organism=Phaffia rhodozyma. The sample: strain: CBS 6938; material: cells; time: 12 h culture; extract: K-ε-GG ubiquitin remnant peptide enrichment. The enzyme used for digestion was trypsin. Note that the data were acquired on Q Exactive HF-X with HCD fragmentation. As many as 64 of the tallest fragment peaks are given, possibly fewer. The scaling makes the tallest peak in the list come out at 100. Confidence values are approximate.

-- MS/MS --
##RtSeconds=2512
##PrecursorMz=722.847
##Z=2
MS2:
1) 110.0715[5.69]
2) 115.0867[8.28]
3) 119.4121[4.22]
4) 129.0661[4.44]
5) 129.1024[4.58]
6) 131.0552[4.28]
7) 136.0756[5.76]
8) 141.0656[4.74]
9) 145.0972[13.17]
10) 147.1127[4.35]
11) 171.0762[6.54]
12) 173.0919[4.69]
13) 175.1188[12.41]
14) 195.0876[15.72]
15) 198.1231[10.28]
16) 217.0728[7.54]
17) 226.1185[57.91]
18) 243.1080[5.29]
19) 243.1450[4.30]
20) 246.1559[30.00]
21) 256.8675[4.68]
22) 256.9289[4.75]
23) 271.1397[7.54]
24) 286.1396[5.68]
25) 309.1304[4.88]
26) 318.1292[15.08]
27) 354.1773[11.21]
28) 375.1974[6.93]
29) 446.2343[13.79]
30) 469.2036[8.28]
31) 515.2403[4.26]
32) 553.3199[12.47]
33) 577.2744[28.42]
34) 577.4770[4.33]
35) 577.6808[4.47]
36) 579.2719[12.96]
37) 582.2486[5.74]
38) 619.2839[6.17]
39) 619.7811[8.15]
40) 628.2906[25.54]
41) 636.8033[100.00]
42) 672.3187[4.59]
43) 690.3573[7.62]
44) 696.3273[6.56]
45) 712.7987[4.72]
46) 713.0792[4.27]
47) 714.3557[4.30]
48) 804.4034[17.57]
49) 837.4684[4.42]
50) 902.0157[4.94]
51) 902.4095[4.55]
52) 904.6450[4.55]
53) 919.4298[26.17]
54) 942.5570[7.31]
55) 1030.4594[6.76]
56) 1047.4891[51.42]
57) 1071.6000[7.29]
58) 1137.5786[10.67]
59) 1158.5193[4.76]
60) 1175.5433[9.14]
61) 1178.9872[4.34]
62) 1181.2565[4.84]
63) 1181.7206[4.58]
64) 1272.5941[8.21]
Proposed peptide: TAPQQDNIMAEAR
Estimated probability: 99%
Elemental formula: C58H97N19O22S
Monoisotopic mass: 1443.6776 Da
Explained intensity: 67%
Backbone bonds with an ion: 12 of 12
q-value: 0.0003
Protein match: mRNA splicing protein CDC5 (Myb superfamily) (A0A0F7STF4)
Residues: 345-357
Order not fixed by the main ion series: none
Peak assignments: 636.8033 = y11^2 | 226.1185 = PQ internal | 1047.4891 = y9 | 246.1559 = y2 | 577.2744 = y5 | 919.4298 = y8 | 628.2906 = y11-NH3^2 | 804.4034 = y7 | 446.2343 = y4 | 145.0972 = a2 | 579.2719 = y10-H2O^2 | 175.1188 = y1 | 354.1773 = PQQ internal | 198.1231 = PQ-CO internal | 1175.5433 = y10 | 469.2036 = PQQD internal | 1272.5941 = y11 | 690.3573 = y6 | 375.1974 = y3 | 1030.4594 = y9-NH3 | 696.3273 = PQQDNI internal | 1158.5193 = y10-NH3 | 173.0919 = b2 | 672.3187 = y12^2 | 902.4095 = y8-NH3 | 515.2403 = y9-H2O^2